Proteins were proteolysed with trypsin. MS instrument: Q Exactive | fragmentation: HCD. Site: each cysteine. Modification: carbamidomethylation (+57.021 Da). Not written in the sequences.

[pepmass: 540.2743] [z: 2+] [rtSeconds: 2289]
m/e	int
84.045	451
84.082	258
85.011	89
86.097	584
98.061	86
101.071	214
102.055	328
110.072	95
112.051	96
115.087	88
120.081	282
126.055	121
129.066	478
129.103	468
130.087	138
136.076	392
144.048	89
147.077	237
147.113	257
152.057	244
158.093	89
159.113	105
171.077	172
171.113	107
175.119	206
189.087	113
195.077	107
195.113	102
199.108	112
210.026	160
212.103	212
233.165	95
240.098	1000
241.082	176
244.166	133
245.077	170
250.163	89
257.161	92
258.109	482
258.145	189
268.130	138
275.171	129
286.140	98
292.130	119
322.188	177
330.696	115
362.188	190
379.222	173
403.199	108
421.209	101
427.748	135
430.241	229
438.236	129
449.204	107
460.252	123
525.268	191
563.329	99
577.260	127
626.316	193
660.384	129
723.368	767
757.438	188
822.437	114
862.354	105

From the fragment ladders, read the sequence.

The precursor appears at m/z 540.2743 with charge 2+; its neutral mass is 1078.534 Da.

With water plus a proton (19.018) as the starting point, the y ladder from the C-terminus reads:
y1 147.113: +128.095 = K
y2 275.171: +128.058 = Q
y3 438.236: +163.065 = Y
y4 525.268: +87.032 = S
y5 626.316: +101.048 = T
y6 723.368: +97.052 = P
y7 822.437: +99.069 = V
Gap from the last y ion to MH+: 257.10 = a gap that may be A + W, or E + Q (this step gives no order)

These singly charged ions give only part of the sequence: [257.10]VPTSYQK.

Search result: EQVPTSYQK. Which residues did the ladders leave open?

257.10: EQ, 257.101 by calculation
Total: 1078.529 Da calculated, 1078.534 Da from the precursor.

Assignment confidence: secure
Peak assignments: 240.098 -> b2-H2O; 723.368 -> y6; 258.109 -> b2; 129.103 -> y1-H2O; 84.045 -> imm E-H2O; 136.076 -> imm Y; 102.055 -> a1; 84.082 -> imm K-NH3; 147.113 -> y1; 101.071 -> imm Q; 626.316 -> y5; 525.268 -> y4; 362.188 -> y6²⁺; 258.145 -> y2-NH3; 241.082 -> b2-NH3; 130.087 -> y1-NH3; 268.130 -> PTS-H2O internal; 275.171 -> y2; 438.236 -> y3; 577.260 -> PTSYQ internal; 822.437 -> y7; 449.204 -> PTSY internal; 421.209 -> y3-NH3; 286.140 -> PTS internal; 257.161 -> y2-H2O